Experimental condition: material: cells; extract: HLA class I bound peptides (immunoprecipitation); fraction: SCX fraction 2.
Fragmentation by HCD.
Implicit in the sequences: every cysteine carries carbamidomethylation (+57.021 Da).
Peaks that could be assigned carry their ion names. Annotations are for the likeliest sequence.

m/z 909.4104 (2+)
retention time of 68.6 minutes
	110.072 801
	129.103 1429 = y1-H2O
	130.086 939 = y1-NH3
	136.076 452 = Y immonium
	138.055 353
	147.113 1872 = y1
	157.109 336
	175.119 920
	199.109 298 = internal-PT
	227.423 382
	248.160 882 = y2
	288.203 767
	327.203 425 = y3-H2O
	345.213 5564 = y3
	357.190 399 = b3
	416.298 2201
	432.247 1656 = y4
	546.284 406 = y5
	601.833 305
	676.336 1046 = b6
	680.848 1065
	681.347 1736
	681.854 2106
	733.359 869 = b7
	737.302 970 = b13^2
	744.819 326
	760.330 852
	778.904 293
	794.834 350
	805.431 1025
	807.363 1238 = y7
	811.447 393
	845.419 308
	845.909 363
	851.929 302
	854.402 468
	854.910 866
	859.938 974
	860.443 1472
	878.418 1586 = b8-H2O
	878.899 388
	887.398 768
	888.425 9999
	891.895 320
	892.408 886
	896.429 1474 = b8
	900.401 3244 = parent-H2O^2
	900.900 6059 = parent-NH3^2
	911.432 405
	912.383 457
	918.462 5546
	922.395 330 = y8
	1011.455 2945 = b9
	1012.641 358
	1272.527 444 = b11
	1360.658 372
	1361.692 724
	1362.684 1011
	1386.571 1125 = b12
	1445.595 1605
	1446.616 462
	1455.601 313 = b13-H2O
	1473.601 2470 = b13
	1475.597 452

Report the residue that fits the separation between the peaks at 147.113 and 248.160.
The residue mass of threonine (T) is 101.048, which matches the gap of 101.047.

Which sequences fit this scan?
RAETFAGYDCTNSPTK
Est. probability: 99%

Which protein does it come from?
Rho guanine nucleotide exchange factor 18 (ARHGEF18, Q6ZSZ5), residues 909 to 924.

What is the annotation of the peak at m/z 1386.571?
The peak at m/z 1386.571 is the ion b12, which here means the first 12 residues (RAETFAGYDCTN), charge 1+.